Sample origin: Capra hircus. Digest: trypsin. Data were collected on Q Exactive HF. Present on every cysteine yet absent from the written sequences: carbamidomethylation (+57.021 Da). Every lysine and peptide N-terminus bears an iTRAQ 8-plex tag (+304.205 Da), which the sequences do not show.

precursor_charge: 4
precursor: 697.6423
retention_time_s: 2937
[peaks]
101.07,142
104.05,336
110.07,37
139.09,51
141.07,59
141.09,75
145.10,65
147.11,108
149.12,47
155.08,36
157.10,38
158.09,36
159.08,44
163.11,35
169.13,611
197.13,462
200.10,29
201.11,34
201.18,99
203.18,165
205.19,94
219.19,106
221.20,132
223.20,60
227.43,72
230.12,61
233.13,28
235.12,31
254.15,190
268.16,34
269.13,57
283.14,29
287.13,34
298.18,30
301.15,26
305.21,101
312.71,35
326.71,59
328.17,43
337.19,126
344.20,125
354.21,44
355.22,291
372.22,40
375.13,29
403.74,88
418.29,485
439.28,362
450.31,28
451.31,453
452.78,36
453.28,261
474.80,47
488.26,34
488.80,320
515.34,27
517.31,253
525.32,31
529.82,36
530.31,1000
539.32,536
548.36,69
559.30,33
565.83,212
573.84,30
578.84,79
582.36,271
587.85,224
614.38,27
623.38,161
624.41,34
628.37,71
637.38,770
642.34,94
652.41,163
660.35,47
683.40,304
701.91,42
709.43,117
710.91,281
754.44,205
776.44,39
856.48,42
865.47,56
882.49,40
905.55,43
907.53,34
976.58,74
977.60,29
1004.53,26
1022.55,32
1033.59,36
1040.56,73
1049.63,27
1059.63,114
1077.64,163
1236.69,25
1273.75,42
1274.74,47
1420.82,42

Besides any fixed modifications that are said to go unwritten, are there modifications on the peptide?
The answer is no.

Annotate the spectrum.
530.31 b8-H2O++, 637.38 b10++, 169.13 internal-PV-CO, 539.32 b8++, 418.29 b1+, 197.13 internal-PV, 451.31 y1+, 104.05 imm. M, 488.80 b7++, 683.40 y3+, 355.22 b4++, 710.91 b11++, 582.36 y2+, 453.28 b6++, 587.85 b9++, 754.44 y4+, 254.15 internal-GPV, 652.41 b3+, 1077.64 b8+, 101.07 imm. Q, 344.20 internal-PVF, 709.43 b4+, 1059.63 b8-H2O+, 403.74 b5++, 578.84 b9-H2O++, 976.58 b7+, 1040.56 y7+, 628.37 b10-H2O++, 326.71 b3++, 141.07 internal-GT-H2O, 269.13 internal-GTQ-H2O, 865.47 y5-NH3+, 159.08 internal-GT, 328.17 internal-MPV, 905.55 b6+, 701.91 b11-H2O++, 1420.82 b11+, 1273.75 b10+, 882.49 y5+, 776.44 b12++, 157.10 internal-VG, 110.07 imm. H, 155.08 internal-GP, 287.13 internal-GTQ, 268.16 internal-PVA, 624.41 a3+, 559.30 internal-PHGPVA, 1022.55 y7-H2O+, 235.12 internal-PH, 283.14 internal-TQA-H2O, 200.10 internal-QA, 1049.63 a8+, 515.34 b2+, 301.15 internal-TQA, 1236.69 y9+

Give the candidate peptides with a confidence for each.
LPHGPVATPVFMPVGTQATMK (near certain)

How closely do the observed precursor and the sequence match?
The calculated m/z is 697.6432, so the error is -1.3 ppm.

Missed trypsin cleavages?
No missed cleavages.